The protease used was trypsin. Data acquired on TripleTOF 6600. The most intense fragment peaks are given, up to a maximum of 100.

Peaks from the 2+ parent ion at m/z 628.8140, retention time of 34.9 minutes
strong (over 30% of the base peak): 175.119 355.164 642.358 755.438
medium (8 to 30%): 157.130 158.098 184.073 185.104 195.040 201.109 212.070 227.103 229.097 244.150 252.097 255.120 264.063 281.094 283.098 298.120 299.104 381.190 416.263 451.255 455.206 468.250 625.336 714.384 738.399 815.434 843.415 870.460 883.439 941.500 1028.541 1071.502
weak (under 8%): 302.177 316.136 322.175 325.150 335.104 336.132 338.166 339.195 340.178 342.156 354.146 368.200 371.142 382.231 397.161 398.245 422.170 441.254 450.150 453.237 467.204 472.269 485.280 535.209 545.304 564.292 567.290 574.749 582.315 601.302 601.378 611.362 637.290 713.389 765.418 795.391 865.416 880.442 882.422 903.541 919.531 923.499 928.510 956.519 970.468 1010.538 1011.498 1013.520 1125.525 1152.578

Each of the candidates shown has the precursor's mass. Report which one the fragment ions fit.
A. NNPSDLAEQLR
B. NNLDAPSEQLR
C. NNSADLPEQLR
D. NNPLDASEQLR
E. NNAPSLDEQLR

Answer: C, NNSADLPEQLR. Ion matches (b and y): 5 for A, 5 for B, 9 for C, 5 for D and 5 for E.

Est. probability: 99%
Fragment annotation: {"y5+": 642.358, "y6+": 755.438, "int. PEQ": 355.164, "y1+": 175.119, "b2-NH3+": 212.070, "y7+": 870.460, "y8+": 941.500, "int. PE": 227.103, "y3+": 416.263, "b2+": 229.097, "y5-NH3+": 625.336, "y9+": 1028.541, "b3-H2O+": 298.120, "b3-NH3+": 299.104, "y9-H2O+": 1010.538, "y4+": 545.304, "y8-H2O+": 923.499, "y9-NH3+": 1011.498}